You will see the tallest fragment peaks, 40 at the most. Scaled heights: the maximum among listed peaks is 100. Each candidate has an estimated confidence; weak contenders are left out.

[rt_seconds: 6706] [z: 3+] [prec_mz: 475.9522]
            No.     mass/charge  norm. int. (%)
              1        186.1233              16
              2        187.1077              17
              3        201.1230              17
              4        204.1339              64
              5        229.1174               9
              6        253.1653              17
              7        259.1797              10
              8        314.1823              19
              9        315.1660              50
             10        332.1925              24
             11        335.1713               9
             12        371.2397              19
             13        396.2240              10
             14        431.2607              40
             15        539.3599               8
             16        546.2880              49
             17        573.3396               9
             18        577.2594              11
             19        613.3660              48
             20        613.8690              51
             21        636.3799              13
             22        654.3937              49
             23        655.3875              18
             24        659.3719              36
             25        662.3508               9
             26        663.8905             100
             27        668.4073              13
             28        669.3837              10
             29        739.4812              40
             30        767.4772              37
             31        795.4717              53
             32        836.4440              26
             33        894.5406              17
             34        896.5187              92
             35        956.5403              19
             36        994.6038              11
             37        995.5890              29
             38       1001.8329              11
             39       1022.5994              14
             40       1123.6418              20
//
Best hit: VTLRPSILDVQGK
Est. probability: 99%
Close rivals: nothing close
Monoisotopic mass: 1424.8351 Da | Mass error: -0.2 ppm | Bond coverage: 9 of 12 | Protein: Phosphoribosylformylglycinamidine synthase subunit PurS (purS, Q8KCS4) | Location: 9-21 | Species: Chlorobaculum tepidum
Peak identities: [(204.1339, "y2"), (332.1925, "y3"), (431.2607, "y4"), (546.2880, "y5"), (659.3719, "y6"), (956.5403, "y9"), (613.3660, "y11++"), (663.8905, "y12++"), (201.1230, "b2"), (654.3937, "b6"), (767.4772, "b7"), (995.5890, "b9"), (186.1233, "y2-H2O"), (187.1077, "y2-NH3"), (314.1823, "y3-H2O"), (315.1660, "y3-NH3"), (636.3799, "b6-H2O"), (739.4812, "a7"), (229.1174, "internal-LD"), (371.2397, "internal-TLR"), (613.8690, "y11++ isotope")]

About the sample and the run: The specimen is from Chlorobaculum tepidum TLS. Digestion enzyme: trypsin. These are HCD spectra.